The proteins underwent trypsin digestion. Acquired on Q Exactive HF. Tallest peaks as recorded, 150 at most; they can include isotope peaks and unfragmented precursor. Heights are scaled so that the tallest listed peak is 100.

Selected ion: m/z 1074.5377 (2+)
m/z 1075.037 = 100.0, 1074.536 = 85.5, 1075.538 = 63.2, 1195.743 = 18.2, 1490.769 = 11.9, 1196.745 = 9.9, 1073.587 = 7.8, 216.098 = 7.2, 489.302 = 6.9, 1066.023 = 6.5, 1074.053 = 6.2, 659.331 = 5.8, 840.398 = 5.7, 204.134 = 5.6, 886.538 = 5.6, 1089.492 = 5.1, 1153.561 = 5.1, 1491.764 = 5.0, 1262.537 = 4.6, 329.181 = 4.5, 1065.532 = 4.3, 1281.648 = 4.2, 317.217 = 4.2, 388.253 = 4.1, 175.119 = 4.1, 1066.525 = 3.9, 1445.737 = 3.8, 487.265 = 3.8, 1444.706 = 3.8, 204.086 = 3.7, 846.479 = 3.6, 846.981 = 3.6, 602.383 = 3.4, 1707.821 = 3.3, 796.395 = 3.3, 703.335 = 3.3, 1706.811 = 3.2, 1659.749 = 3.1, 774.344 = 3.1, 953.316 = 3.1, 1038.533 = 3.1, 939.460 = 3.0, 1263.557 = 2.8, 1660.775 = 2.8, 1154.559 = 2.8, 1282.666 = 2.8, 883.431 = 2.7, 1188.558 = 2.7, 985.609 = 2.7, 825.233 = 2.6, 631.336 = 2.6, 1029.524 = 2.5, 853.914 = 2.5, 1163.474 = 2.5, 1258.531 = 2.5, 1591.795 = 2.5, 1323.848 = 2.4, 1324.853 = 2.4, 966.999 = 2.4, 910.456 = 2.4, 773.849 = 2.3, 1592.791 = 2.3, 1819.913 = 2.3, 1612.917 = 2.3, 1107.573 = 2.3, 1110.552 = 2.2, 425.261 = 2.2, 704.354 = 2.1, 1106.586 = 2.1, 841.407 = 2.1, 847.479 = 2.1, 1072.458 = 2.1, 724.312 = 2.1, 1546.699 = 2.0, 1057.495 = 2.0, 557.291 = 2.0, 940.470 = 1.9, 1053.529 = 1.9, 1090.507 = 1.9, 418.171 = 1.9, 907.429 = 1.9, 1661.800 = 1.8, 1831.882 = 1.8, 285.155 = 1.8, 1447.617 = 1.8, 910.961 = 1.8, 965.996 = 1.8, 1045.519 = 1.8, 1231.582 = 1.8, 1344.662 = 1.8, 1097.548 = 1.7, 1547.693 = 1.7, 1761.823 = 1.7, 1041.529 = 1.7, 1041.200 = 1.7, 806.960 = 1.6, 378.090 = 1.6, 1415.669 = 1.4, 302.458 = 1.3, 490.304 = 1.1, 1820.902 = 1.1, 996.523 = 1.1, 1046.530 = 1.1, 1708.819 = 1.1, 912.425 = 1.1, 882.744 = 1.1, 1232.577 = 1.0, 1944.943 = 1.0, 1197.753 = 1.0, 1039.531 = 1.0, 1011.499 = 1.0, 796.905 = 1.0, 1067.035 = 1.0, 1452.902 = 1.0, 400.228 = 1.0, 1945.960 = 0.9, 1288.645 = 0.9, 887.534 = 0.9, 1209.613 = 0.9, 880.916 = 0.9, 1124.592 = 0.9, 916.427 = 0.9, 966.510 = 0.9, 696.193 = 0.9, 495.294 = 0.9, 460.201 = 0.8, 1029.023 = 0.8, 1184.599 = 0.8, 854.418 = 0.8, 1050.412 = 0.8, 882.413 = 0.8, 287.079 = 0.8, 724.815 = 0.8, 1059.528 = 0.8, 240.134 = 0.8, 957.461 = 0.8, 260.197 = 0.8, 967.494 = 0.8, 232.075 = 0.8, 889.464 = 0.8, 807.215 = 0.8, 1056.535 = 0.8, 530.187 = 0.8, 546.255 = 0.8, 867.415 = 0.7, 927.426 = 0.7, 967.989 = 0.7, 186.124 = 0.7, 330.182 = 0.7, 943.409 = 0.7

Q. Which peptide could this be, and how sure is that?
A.
1. GC(cam)C(cam)SAC(cam)EKPIVGQVITALGK [99%]

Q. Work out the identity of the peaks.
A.
- y2 +GK, 204.134
- y3 +L, 317.217
- y4 +A, 388.253
- y5 +T, 489.302
- y6 +I, 602.383
- y9 +GQV, 886.538
- y10 +V, 985.609
- y12 +PI, 1195.743
- y13 +K, 1323.848
- y14 +E, 1452.902
- y15 +C(cam), 1612.917
- y15²⁺, 806.960
- y18²⁺ +C(cam)SA, 965.996
- b3 +GC(cam)C(cam), 378.090
- b6 +SAC(cam), 696.193
- b7 +E, 825.233
- b8 +K, 953.316
- b10 +PI, 1163.474
- b11 +V, 1262.537
- b13 +GQ, 1447.617
- b13²⁺, 724.312
- b14 +V, 1546.699
- b14²⁺, 773.849
- b15 +I, 1659.749
- b16²⁺ +T, 880.916
- b17 +A, 1831.882
- b17²⁺, 916.427
- b18 +L, 1944.943
- y2-H2O, 186.124
- b7-H2O, 807.215
- b17-H2O²⁺, 907.429
- precursor-H2O²⁺, 1065.532
- precursor-NH3²⁺, 1066.023
- precursor²⁺, 1074.536
- VGQ internal, 285.155
- PIVGQ internal, 495.294
- y5+i, 490.304
- b13²⁺+i, 724.815
- b14²⁺+i, 774.344
- y9+i, 887.534
- precursor-NH3²⁺+i, 1066.525
- precursor-NH3²⁺+2i, 1067.035
- precursor²⁺+i, 1075.037
- precursor²⁺+2i, 1075.538
- y12+i, 1196.745
- y12+2i, 1197.753
- y13+i, 1324.853
- b14+i, 1547.693
- b18+i, 1945.960

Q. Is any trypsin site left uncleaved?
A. There are none.

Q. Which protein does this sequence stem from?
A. LIM zinc-binding domain-containing protein (A0A7M7QZM5), residues 393 to 412 (not unique: other genes encoding it, 3).

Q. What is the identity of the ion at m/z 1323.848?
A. m/z 1323.848 is assigned as y13, that is, the last 13 residues (KPIVGQVITALGK), charge 1+.